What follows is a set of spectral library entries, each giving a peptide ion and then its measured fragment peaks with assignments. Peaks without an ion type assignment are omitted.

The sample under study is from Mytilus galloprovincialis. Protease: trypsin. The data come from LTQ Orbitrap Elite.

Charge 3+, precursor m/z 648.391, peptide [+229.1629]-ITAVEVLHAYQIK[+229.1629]
743.444|1.000 b5
110.071|0.696 imm H
842.512|0.510 b6
614.402|0.355 b4
230.169|0.314 cleaved tag
955.595|0.276 b7
515.335|0.273 b3
780.475|0.227 y4
851.512|0.222 y5
376.273|0.198 y1
489.356|0.190 y2
617.414|0.139 y3
715.450|0.096 a5
209.101|0.085 HA internal
343.251|0.077 b1
444.299|0.076 b2
315.257|0.069 a1
814.517|0.064 a6
600.386|0.064 y3-NH3
181.107|0.060 HA-CO internal
988.567|0.051 y6
251.148|0.049 LH internal
136.075|0.048 imm Y
586.408|0.041 a4
102.054|0.036 imm E
487.339|0.031 a3
322.185|0.025 LHA internal
401.200|0.024 TAVE internal
372.164|0.023 HAY internal
223.154|0.023 LH-CO internal
292.128|0.020 YQ internal
207.111|0.019 AY-CO internal
494.790|0.018 y6²⁺
235.106|0.018 AY internal
363.164|0.018 AYQ internal
834.481|0.018 y5-NH3
300.154|0.017 AVE internal
927.595|0.015 a7
101.070|0.012 imm Q
500.222|0.012 HAYQ internal
229.117|0.012 VE internal
272.159|0.012 TAV internal
Chance of being right: 99%